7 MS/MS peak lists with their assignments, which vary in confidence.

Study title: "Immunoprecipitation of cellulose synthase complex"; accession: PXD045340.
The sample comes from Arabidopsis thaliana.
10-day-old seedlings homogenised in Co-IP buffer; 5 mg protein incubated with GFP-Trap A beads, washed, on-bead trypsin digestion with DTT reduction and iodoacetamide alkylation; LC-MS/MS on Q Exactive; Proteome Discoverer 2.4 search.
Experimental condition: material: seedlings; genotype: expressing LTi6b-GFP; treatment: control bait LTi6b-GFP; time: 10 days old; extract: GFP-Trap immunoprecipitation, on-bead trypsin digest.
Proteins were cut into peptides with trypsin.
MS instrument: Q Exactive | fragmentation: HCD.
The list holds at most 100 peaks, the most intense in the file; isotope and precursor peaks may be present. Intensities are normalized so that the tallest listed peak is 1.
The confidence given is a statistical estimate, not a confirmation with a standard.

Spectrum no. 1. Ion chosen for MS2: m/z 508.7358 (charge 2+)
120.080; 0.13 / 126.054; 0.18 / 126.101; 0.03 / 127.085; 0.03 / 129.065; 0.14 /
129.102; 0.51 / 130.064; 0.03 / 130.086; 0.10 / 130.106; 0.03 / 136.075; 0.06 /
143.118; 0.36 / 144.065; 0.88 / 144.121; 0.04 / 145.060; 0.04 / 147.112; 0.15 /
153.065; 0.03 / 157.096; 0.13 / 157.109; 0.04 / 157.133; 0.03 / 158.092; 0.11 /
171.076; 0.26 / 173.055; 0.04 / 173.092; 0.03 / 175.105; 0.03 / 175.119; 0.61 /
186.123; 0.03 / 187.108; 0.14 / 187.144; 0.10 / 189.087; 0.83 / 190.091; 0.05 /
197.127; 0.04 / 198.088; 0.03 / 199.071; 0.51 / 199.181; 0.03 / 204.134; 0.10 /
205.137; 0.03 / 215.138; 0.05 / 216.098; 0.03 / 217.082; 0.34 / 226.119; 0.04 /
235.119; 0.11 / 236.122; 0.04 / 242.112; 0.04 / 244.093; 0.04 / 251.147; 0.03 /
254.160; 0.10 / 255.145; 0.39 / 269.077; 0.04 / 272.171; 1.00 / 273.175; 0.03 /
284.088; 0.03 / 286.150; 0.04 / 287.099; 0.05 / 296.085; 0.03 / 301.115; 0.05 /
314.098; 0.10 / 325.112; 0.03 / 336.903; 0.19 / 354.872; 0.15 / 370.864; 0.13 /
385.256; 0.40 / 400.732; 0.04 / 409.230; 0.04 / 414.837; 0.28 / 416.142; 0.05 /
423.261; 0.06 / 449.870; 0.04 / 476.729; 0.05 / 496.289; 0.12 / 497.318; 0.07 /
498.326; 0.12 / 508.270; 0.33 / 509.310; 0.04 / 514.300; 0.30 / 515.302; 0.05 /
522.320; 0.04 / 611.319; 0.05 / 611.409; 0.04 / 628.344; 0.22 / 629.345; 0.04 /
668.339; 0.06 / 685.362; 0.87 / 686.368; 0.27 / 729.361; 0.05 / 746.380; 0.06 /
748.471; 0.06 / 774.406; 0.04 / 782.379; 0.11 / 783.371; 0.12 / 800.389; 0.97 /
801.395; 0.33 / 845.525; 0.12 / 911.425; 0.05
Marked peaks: int DG-CO = 145.060; y1-H2O = 157.109; y1-NH3 = 158.092; int DG = 173.055; y1 = 175.119; a2 = 189.087; a2+i = 190.091; b2-H2O = 199.071; int NE-CO = 216.098; b2 = 217.082; int NE = 244.093; y2-H2O = 254.160; y2-NH3 = 255.145; y2 = 272.171; y2+i = 273.175; int DGN = 287.099; int GNE = 301.115; b3-H2O = 314.098; y3 = 385.256; int DGNE = 416.142; y4-H2O = 496.289; y4 = 514.300; y4+i = 515.302; y5-NH3 = 611.319; y5 = 628.344; y5+i = 629.345; y6-NH3 = 668.339; y6 = 685.362; y6+i = 686.368; y7-H2O = 782.379; y7-NH3 = 783.371; y7 = 800.389; y7+i = 801.395
Possible identities:
  DTDGNELPR | 0.99
Formula: C40H65N13O18 | Monoisotopic mass: 1015.4571 Da | Matched intensity: 57% | Measured neutral mass: 1015.457 Da

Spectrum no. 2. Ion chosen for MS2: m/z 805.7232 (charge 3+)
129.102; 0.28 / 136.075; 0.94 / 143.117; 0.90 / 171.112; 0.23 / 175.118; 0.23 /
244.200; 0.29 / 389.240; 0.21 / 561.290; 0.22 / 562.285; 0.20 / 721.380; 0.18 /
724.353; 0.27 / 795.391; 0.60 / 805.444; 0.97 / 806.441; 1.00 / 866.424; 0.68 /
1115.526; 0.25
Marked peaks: y1-H2O = 129.102; immonium Y = 136.075; a2 = 143.117; b2 = 171.112; y3 = 389.240; y5 = 561.290; y6 = 724.353; y7 = 795.391; y8 = 866.424; b10 = 1115.526
Possible identities:
  GIEEESLKNDVYTAAAYGDLEK | 0.90
Formula: C105H163N25O40 | Monoisotopic mass: 2414.1489 Da | Matched intensity: 61% | Measured neutral mass: 2414.148 Da

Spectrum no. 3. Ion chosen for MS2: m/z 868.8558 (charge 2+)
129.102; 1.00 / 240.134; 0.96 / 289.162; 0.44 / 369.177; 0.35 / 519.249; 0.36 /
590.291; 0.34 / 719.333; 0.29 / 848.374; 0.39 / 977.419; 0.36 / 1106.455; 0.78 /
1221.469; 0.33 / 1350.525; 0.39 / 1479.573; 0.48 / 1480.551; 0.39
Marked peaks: b2-H2O = 240.134; y2 = 289.162; b3-H2O = 369.177; y4 = 519.249; y5 = 590.291; y6 = 719.333; y7 = 848.374; y8 = 977.419; y9 = 1106.455; y10 = 1221.469; y11 = 1350.525; y12 = 1479.573
Possible identities:
  EKEEDEEEEATENR | 0.99
Formula: C67H105N19O35 | Monoisotopic mass: 1735.7020 Da | Matched intensity: 80% | Measured neutral mass: 1735.697 Da

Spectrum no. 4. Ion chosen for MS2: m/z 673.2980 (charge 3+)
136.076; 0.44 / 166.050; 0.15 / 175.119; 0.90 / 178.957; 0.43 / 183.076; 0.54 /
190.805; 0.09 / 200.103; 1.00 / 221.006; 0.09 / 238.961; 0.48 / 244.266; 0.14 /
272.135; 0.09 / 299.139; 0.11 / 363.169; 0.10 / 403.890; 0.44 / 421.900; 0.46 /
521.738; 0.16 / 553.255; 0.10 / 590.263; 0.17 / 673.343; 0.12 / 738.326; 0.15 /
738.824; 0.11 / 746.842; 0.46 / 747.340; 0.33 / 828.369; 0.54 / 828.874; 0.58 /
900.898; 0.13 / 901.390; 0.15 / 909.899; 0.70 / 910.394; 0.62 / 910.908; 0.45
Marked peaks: immonium Y = 136.076; y1 = 175.119; b2-NH3 = 183.076; b2 = 200.103; y2-H2O = 272.135; b3 = 363.169; y9(2+) = 521.738; y10(2+) = 590.263; y13-NH3(2+) = 738.326; y13-NH3(2+)+i = 738.824; y13(2+) = 746.842; y13(2+)+i = 747.340; y14(2+) = 828.369; y14(2+)+i = 828.874; y15-H2O(2+) = 900.898; y15(2+) = 909.899; y15(2+)+i = 910.394
Possible identities:
  AQYYGQQHTGGEHDRDR | 0.90
Formula: C83H120N30O30 | Monoisotopic mass: 2016.8787 Da | Matched intensity: 69% | Measured neutral mass: 2016.872 Da

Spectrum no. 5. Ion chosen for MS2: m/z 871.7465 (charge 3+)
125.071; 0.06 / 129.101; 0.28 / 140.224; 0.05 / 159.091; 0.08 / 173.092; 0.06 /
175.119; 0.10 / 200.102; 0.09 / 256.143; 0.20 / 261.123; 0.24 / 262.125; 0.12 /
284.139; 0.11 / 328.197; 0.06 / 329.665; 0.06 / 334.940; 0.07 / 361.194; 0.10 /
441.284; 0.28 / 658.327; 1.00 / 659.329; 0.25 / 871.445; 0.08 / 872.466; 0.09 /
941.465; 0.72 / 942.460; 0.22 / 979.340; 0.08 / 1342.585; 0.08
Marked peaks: immonium W = 159.091; y1 = 175.119; b2 = 200.102; int PW-CO = 256.143; int PW = 284.139; b3 = 328.197; y6(2+) = 329.665; b4 = 441.284; y6 = 658.327; y6+i = 659.329; y8 = 941.465; y12 = 1342.585
Possible identities:
  AQKIPEEGWTMQDGTPWPGNNTR | 0.90
Formula: C113H169N33O37S | Monoisotopic mass: 2612.2078 Da | Matched intensity: 68% | Measured neutral mass: 2612.218 Da

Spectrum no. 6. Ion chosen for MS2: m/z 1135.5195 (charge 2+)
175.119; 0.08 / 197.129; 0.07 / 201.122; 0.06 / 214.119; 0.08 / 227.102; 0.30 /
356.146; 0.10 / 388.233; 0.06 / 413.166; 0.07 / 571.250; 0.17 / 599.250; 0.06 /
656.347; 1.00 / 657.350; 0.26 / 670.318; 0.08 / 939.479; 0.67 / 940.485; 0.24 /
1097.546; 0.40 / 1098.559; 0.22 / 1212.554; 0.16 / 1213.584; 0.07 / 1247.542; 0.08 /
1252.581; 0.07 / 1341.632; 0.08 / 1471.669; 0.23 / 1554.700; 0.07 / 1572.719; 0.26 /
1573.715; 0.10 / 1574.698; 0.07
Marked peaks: y1 = 175.119; b2 = 197.129; int NV = 214.119; int PE = 227.102; int PEE = 356.146; y3 = 388.233; int PEEG = 413.166; int PEEGW = 599.250; y6 = 656.347; y6+i = 657.350; y8 = 939.479; y8+i = 940.485; y10 = 1097.546; y10+i = 1098.559; y13 = 1471.669; y14-H2O = 1554.700; y14 = 1572.719; y14+i = 1573.715
Possible identities:
  VPEEGWTMQDGTPWPGNNVR | 0.90
Formula: C99H144N28O32S | Monoisotopic mass: 2269.0222 Da | Matched intensity: 83% | Measured neutral mass: 2269.024 Da

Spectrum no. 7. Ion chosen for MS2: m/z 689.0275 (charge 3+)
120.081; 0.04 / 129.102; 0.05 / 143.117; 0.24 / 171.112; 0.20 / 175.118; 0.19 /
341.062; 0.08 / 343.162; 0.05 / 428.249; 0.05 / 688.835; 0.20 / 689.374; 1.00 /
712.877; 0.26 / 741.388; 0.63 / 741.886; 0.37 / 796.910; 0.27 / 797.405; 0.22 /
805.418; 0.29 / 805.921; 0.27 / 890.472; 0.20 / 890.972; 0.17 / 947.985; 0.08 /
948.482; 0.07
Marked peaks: immonium F = 120.081; a2 = 143.117; b2 = 171.112; y1 = 175.118; b4 = 343.162; y12(2+) = 712.877; y13(2+) = 741.388; y13(2+)+i = 741.886; y14-NH3(2+) = 796.910; y14-NH3(2+)+i = 797.405; y14(2+) = 805.418; y14(2+)+i = 805.921; y16(2+) = 890.472; y16(2+)+i = 890.972; y17(2+) = 947.985; y17(2+)+i = 948.482
Possible identities:
  GLDGLQGPIYVGTGC[+57.0215]VFRR | 0.45
  GLDGIQGPIYVGTGC[+57.0215]VFRR | 0.45
I/L variants: identical fragment masses.
Measured neutral mass: 2064.061 Da